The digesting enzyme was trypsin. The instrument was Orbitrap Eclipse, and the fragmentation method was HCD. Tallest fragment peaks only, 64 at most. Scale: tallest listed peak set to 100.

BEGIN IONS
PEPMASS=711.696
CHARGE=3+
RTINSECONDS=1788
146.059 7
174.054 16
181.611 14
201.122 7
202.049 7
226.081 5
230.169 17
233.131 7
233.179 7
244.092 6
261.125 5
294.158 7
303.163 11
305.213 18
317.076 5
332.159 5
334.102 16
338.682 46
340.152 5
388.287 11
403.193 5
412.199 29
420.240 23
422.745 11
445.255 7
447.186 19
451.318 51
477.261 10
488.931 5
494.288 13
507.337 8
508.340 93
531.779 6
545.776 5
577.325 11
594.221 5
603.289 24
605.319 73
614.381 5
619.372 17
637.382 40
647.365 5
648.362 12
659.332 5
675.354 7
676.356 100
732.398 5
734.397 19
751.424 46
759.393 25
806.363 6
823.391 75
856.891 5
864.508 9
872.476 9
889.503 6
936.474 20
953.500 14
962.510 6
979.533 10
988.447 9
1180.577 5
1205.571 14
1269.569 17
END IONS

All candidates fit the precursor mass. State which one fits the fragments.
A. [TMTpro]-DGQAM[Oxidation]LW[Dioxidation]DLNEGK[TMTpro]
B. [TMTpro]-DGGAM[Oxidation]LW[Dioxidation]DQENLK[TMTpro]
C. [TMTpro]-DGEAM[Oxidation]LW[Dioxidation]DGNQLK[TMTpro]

The answer is [TMTpro]-DGQAM[Oxidation]LW[Dioxidation]DLNEGK[TMTpro], option A. b and y ion matches: 13 for A, 4 for B and 3 for C.

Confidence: highly likely
Fragment annotation:
y1: 451.32
y2: 508.34
y3: 637.38
y4: 751.42
y5: 864.51
y6: 979.53
b1: 420.24
b2: 477.26
b3: 605.32
b4: 676.36
b5: 823.39
b6: 936.47
b8: 1269.57
y3-H2O: 619.37
y4-NH3: 734.40
y6-NH3: 962.51
y7-NH3: 1180.58
b4-NH3: 659.33
b5-CH4SO: 759.39
b5-NH3: 806.36
b6-CH4SO: 872.48
b8-CH4SO: 1205.57
a3: 577.33
a4: 648.36
NE-H2O internal: 226.08
M[Oxidation]L-CO internal: 233.13
NE internal: 244.09
M[Oxidation]L internal: 261.13
LW[Dioxidation] internal: 332.16
W[Dioxidation]D internal: 334.10
LW[Dioxidation]D internal: 447.19
M[Oxidation]LW[Dioxidation]D internal: 594.22
whole tag: 305.21